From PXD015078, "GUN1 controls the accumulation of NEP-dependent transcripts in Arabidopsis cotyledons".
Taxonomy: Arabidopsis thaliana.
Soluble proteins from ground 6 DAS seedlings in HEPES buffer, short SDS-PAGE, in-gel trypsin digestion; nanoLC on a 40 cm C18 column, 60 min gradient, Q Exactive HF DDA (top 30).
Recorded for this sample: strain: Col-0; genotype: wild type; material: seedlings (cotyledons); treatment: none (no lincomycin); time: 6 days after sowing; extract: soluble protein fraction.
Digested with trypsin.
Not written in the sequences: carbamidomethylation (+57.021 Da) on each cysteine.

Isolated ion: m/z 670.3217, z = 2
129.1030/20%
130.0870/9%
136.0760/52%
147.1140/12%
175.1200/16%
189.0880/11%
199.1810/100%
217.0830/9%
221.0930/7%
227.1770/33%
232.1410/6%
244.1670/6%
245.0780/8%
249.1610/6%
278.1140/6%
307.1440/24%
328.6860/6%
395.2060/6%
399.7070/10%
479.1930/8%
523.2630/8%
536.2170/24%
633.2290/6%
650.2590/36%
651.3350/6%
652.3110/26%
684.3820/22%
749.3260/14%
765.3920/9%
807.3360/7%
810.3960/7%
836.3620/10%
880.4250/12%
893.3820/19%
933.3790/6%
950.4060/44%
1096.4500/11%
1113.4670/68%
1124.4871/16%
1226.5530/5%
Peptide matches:
1. IIYGGSVNGGN(deam)CK (confidence 0.98)
Modifications: deamidation on N11
Explained intensity: 73%
Cleavages seen: 11 of 12
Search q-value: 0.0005
Protein: Triosephosphate isomerase, cytosolic (CTIMC, P48491)
Peak assignments:
y1+	147.1140
y2+	307.1440
y4+	479.1930
y5+	536.2170
y6+	650.2590
y7+	749.3260
y8+	836.3620
y9+	893.3820
y10+	950.4060
y11+	1113.4670
y12+	1226.5530
b2+	227.1770
y1-H2O+	129.1030
y1-NH3+	130.0870
y6-NH3+	633.2290
y10-NH3+	933.3790
y11-NH3+	1096.4500
a2+	199.1810
int(YG)	221.0930
int(YGG)	278.1140
immonium Y	136.0760